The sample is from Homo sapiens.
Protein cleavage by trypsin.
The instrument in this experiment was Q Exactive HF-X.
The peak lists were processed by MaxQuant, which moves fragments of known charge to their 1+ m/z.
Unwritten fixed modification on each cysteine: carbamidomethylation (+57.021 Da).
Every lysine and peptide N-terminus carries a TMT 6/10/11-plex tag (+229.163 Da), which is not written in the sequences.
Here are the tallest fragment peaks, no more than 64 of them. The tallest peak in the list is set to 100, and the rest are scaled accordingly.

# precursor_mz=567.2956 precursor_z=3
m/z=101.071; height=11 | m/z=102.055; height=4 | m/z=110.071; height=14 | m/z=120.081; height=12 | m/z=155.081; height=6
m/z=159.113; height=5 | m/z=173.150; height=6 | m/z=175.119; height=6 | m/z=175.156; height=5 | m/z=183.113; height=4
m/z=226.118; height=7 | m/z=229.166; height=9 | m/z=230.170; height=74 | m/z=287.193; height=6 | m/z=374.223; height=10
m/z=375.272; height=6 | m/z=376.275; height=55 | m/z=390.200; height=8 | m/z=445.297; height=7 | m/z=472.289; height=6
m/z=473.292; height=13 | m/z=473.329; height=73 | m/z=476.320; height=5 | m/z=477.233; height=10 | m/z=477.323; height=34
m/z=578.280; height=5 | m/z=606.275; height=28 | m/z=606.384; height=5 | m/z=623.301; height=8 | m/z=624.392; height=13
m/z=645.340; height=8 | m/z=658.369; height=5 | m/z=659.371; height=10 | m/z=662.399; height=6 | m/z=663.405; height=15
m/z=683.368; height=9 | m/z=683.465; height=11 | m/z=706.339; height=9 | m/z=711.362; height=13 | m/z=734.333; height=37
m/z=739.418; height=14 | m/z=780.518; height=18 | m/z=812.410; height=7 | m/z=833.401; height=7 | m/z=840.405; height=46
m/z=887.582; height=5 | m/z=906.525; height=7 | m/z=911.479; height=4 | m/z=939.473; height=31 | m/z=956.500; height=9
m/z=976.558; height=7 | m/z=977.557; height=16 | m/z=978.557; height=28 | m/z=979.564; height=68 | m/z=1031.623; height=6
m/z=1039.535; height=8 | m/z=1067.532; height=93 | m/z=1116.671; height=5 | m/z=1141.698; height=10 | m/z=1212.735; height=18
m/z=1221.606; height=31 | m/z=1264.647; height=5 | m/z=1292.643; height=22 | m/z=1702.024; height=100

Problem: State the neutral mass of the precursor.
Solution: It comes to 1698.865 Da, via (m/z − 1.00728) × 3.

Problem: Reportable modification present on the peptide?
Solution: None.

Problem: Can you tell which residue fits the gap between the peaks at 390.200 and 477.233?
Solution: It works out to 87.033, which fits serine (S) (residue mass 87.032).

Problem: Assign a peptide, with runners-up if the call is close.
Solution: CSEQVQDFTK, very strong, 99%

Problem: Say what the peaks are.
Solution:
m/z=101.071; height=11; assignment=imm(Q) | m/z=102.055; height=4; assignment=imm(E) | m/z=110.071; height=14; assignment=? | m/z=120.081; height=12; assignment=imm(F) | m/z=155.081; height=6; assignment=?
m/z=159.113; height=5; assignment=? | m/z=173.150; height=6; assignment=? | m/z=175.119; height=6; assignment=? | m/z=175.156; height=5; assignment=? | m/z=183.113; height=4; assignment=?
m/z=226.118; height=7; assignment=? | m/z=229.166; height=9; assignment=? | m/z=230.170; height=74; assignment=tag ion | m/z=287.193; height=6; assignment=? | m/z=374.223; height=10; assignment=?
m/z=375.272; height=6; assignment=? | m/z=376.275; height=55; assignment=y1+ | m/z=390.200; height=8; assignment=b1+ | m/z=445.297; height=7; assignment=? | m/z=472.289; height=6; assignment=?
m/z=473.292; height=13; assignment=? | m/z=473.329; height=73; assignment=? | m/z=476.320; height=5; assignment=? | m/z=477.233; height=10; assignment=b2+ | m/z=477.323; height=34; assignment=y2+
m/z=578.280; height=5; assignment=a3+ | m/z=606.275; height=28; assignment=b3+ | m/z=606.384; height=5; assignment=y3-H2O+ | m/z=623.301; height=8; assignment=? | m/z=624.392; height=13; assignment=y3+
m/z=645.340; height=8; assignment=? | m/z=658.369; height=5; assignment=? | m/z=659.371; height=10; assignment=? | m/z=662.399; height=6; assignment=? | m/z=663.405; height=15; assignment=?
m/z=683.368; height=9; assignment=? | m/z=683.465; height=11; assignment=? | m/z=706.339; height=9; assignment=a4+ | m/z=711.362; height=13; assignment=? | m/z=734.333; height=37; assignment=b4+
m/z=739.418; height=14; assignment=y4+ | m/z=780.518; height=18; assignment=? | m/z=812.410; height=7; assignment=? | m/z=833.401; height=7; assignment=b5+ | m/z=840.405; height=46; assignment=?
m/z=887.582; height=5; assignment=? | m/z=906.525; height=7; assignment=? | m/z=911.479; height=4; assignment=? | m/z=939.473; height=31; assignment=? | m/z=956.500; height=9; assignment=?
m/z=976.558; height=7; assignment=? | m/z=977.557; height=16; assignment=? | m/z=978.557; height=28; assignment=? | m/z=979.564; height=68; assignment=? | m/z=1031.623; height=6; assignment=?
m/z=1039.535; height=8; assignment=? | m/z=1067.532; height=93; assignment=? | m/z=1116.671; height=5; assignment=? | m/z=1141.698; height=10; assignment=? | m/z=1212.735; height=18; assignment=?
m/z=1221.606; height=31; assignment=? | m/z=1264.647; height=5; assignment=? | m/z=1292.643; height=22; assignment=? | m/z=1702.024; height=100; assignment=?

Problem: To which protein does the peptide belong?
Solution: COX assembly mitochondrial protein homolog (CMC1, Q7Z7K0), residues 31 to 40.